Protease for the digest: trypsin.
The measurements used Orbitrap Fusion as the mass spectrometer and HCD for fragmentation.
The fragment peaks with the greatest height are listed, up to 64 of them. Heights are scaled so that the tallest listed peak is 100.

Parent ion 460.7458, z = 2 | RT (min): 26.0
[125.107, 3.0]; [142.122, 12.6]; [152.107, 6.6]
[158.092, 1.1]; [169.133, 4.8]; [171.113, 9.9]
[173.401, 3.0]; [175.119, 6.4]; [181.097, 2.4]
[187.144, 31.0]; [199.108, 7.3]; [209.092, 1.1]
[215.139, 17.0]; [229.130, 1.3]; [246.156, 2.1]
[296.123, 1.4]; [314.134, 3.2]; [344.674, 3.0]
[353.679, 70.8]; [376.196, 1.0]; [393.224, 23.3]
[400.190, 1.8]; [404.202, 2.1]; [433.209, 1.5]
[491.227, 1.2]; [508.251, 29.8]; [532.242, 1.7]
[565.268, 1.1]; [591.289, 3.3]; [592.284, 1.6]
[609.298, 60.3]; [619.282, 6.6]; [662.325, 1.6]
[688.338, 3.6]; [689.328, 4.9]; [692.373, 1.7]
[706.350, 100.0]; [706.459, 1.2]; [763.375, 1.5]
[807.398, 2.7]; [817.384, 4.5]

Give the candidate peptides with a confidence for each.
1. LTPTDFAR	99%

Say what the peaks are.
ion	m/z
y1+	175.119
y2+	246.156
y3+	393.224
y4+	508.251
y5+	609.298
y6+	706.350
y6++	353.679
y7+	807.398
y7++	404.202
b2+	215.139
y1-NH3+	158.092
y2-NH3+	229.130
y3-NH3+	376.196
y4-NH3+	491.227
y5-H2O+	591.289
y6-H2O+	688.338
y6-NH3+	689.328
y6-H2O++	344.674
a2+	187.144
TP-CO internal	171.113
TP-H2O internal	181.097
TP internal	199.108
PTD-H2O internal	296.123
PTD internal	314.134
PTDFA internal	532.242

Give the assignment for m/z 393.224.
The peak at m/z 393.224 is assigned to y3+, which represents the last 3 residues (FAR), charge 1+.

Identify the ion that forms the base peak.
m/z 706.350 is identified as y6+, representing the last 6 residues (PTDFAR), charge 1+.